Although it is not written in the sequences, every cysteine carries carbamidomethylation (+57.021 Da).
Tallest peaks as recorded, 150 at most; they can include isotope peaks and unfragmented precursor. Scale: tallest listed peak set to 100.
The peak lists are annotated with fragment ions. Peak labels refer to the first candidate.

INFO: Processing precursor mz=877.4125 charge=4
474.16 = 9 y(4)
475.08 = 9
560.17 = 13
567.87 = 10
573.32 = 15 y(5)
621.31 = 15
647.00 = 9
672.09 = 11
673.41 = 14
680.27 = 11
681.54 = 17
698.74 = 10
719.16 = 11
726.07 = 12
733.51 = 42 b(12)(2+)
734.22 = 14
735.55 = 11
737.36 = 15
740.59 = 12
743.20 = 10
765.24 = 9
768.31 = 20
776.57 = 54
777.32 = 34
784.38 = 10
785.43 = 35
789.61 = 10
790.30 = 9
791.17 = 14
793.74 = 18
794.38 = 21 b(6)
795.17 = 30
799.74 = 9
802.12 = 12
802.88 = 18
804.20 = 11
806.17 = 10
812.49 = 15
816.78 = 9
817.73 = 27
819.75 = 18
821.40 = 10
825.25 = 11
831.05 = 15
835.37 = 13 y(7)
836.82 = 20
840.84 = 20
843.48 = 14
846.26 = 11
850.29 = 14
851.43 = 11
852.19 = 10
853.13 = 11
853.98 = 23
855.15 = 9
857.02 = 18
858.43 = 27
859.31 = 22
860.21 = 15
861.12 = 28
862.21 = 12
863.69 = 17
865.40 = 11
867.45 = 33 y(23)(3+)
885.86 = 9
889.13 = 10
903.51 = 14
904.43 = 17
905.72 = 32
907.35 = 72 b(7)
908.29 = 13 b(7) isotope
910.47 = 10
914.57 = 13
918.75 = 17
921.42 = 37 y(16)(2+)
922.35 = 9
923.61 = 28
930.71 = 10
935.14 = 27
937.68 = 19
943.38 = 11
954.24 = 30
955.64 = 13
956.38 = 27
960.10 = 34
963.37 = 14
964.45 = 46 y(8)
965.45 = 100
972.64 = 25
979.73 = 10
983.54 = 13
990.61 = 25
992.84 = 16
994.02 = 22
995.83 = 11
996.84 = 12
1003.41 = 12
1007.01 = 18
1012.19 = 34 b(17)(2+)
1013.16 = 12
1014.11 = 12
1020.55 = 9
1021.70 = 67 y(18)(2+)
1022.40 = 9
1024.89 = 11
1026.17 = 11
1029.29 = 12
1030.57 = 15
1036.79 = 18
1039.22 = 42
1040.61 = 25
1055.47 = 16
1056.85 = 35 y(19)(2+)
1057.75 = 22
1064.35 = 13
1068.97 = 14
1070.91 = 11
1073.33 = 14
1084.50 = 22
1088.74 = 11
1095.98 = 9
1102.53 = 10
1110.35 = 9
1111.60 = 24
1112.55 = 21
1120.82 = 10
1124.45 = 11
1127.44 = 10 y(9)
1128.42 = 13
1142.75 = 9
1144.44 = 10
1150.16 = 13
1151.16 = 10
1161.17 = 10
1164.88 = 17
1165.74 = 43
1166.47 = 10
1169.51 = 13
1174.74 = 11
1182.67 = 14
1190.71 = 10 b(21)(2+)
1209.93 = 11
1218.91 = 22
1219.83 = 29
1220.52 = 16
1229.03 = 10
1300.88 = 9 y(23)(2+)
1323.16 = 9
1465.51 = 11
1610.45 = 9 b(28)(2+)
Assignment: IEFEQFLPMMQAISN[Deamidated]NKDQGGYEDFVEGLR (45%); else IEFEQFLPMMQAISNNKDQ[Deamidated]GGYEDFVEGLR (25%); else IEFEQFLPMMQAISNN[Deamidated]KDQGGYEDFVEGLR (20%)
The peaks do not settle the modification site.
Measured neutral mass: 3505.621 Da

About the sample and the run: Digest: trypsin. Fragmentation = CID. Fragment masses are of low resolution, good to about 0.5 m/z.